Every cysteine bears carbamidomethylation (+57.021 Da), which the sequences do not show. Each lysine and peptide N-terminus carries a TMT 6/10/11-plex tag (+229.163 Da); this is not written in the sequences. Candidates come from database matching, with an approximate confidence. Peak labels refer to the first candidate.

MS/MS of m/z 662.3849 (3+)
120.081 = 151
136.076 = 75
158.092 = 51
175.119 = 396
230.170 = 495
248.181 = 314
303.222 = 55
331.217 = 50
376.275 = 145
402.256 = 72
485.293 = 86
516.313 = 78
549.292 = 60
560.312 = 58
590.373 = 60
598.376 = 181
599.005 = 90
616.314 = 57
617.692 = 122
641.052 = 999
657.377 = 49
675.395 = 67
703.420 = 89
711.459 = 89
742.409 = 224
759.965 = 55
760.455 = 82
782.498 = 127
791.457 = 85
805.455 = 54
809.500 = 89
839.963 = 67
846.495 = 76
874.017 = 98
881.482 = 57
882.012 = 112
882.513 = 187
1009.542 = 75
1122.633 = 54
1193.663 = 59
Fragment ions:
y1 175.119
y4 516.313
y6 742.409
b1 331.217
b2 402.256
b3 549.292
b6 846.495
y1-NH3 158.092
y7-NH3 881.482
y8-NH3 1009.542
y9-NH3 1122.633
y10-NH3 1193.663
b3-CH4SO 485.293
b4-CH4SO 598.376
b5-CH4SO 711.459
b6-CH4SO 782.498
a1 303.222
p-CH4SO³⁺ 641.052
cleaved tag 230.170
Sequence: TAM[Oxidation]LLALQRPELVER
How sure: confident, 99%
Molecular formula: C84[13C]4H154N23[15N]O25S
Theoretical neutral mass: 1984.1342 Da
Mass error: -0.7 ppm
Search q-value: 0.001
From protein: sn-1-specific diacylglycerol lipase ABHD11 (ABHD11, Q8NFV4)
Location: 137-151
Protein's organism: Homo sapiens
Neutral mass: 1984.133 Da
Order not fixed by the main ion series: L4-A6, L7-R9, P10-E11, L12-E14

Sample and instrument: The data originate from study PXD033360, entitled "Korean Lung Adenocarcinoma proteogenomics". Sample species: Homo sapiens. Conditions of this sample: material: lung tissue; clinical group: never-smoker lung adenocarcinoma without EGFR or ALK alteration; extract: tryptic peptides, high-pH reversed-phase fraction, global proteome; fraction: 22. The digesting enzyme was trypsin. Acquisition details: instrument Q Exactive, fragmentation HCD.